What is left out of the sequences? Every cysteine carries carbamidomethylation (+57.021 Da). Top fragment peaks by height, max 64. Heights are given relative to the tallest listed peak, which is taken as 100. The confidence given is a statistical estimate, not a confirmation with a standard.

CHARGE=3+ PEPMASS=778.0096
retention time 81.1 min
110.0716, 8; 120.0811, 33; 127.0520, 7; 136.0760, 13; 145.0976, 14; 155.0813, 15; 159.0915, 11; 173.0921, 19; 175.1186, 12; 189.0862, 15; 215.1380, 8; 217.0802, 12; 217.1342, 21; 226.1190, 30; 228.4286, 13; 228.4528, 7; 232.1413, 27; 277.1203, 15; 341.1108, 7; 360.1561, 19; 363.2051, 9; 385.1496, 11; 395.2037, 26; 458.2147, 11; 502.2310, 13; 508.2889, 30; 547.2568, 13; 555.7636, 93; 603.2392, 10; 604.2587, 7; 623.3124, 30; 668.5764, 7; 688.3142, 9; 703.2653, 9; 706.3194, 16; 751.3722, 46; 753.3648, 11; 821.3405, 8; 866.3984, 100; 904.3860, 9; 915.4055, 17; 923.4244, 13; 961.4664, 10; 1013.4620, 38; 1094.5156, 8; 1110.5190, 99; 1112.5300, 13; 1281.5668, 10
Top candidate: ATAFEWDTEGNPFDQDIYGR - 0.99
Formula: C104H142N26O36 | Monoisotopic mass: 2331.0080 Da | Explained intensity: 79% | Backbone bonds with an ion: 12 of 19 | From protein: Serpin H1 (Serpinh1, P29457) | Species: Rattus norvegicus | Neutral mass: 2331.007 Da | Specificity: one end was not made by the enzyme | Order not fixed by the main ion series: A1-T2, A3-W6, T8-N11
Interpreted peaks:
  175.1186 y1
  232.1413 y2
  395.2037 y3
  508.2889 y4
  623.3124 y5
  751.3722 y6
  866.3984 y7
  1013.4620 y8
  1110.5190 y9
  555.7636 y9++
  173.0921 b2
  706.3194 b6
  821.3405 b7
  547.2568 y9-NH3++
  155.0813 b2-H2O
  226.1190 b3-H2O
  502.2310 b5-H2O
  688.3142 b6-H2O
  904.3860 b8-H2O
  145.0976 a2
  189.0862 internal DT-CO
  217.0802 internal DT
  277.1203 internal FE
  360.1561 internal PFD
  603.2392 internal PFDQD
  120.0811 immonium F
  136.0760 immonium Y
  159.0915 immonium W

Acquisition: The sample derives from Rattus norvegicus. The protein sample was treated with trypsin for digestion. MS/MS on Orbitrap Fusion, fragmentation by HCD.